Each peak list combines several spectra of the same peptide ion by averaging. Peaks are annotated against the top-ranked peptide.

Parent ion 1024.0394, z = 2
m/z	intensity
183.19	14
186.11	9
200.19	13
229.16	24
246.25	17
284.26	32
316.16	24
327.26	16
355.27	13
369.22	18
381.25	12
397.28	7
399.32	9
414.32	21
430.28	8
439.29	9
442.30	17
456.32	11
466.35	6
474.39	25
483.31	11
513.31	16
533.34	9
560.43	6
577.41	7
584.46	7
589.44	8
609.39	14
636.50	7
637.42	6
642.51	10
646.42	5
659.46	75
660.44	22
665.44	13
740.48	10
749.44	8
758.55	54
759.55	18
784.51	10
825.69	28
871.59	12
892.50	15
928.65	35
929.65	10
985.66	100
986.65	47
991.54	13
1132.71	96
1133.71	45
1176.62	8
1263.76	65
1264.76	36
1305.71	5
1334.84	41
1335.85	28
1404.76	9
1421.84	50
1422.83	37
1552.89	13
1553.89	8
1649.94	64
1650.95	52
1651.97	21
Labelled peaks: y2 = 246.25, y4 = 474.39, y6 = 659.46, y7 = 758.55, y8 = 871.59, y9 = 928.65, y10 = 985.66, y11 = 1132.71, y12 = 1263.76, y13 = 1334.84, y14 = 1421.84, y15 = 1552.89, y16 = 1649.94, y16²⁺ = 825.69, b3 = 284.26, b8 = 784.51, b12 = 1176.62, y2-NH3 = 229.16, y3-H2O = 327.26, y4-H2O = 456.32, y5-H2O = 584.46, y6-NH3 = 642.51, y7-H2O = 740.48, y14-NH3 = 1404.76, b4-NH3 = 381.25, b6-NH3 = 609.39, y6 13C = 660.44, y7 13C = 759.55, y9 13C = 929.65, y10 13C = 986.65, y11 13C = 1133.71, y12 13C = 1264.76, y13 13C = 1335.85, y14 13C = 1422.83, y15 13C = 1553.89, y16 13C = 1650.95
Putative peptide: AVLNPMSAMFGGIVGQEVVK, probability 99%
PTMs: none; Bonds covered: 14 of 19

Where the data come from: The analysed material came from Zea mays. Peptides were fragmented with HCD. Fragment tolerance: 0.5 m/z.